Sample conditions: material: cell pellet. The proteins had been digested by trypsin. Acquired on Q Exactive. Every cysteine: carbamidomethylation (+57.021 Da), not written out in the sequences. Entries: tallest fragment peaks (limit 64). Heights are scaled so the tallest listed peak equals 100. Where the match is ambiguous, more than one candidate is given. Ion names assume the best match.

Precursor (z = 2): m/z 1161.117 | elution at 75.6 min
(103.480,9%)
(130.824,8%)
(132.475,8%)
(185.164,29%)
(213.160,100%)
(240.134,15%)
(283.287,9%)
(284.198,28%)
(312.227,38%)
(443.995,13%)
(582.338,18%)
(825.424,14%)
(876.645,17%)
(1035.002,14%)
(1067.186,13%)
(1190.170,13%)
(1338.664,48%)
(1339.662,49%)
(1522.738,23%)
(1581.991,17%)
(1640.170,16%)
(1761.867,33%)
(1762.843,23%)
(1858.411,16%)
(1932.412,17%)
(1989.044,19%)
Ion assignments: {"185.164": "a(2)", "213.160": "b(2)", "240.134": "internal APA", "284.198": "internal VIA", "312.227": "b(3)", "582.338": "y(4)", "825.424": "y(7)", "1338.664": "y(12)", "1339.662": "y(12) iso1", "1761.867": "y(17)-CH4SO"}
Candidate: VLVIAPAATM[Oxidation]PSITDAGDFIFR
Confidence in the match: tentative
Observed mass: 2320.219 Da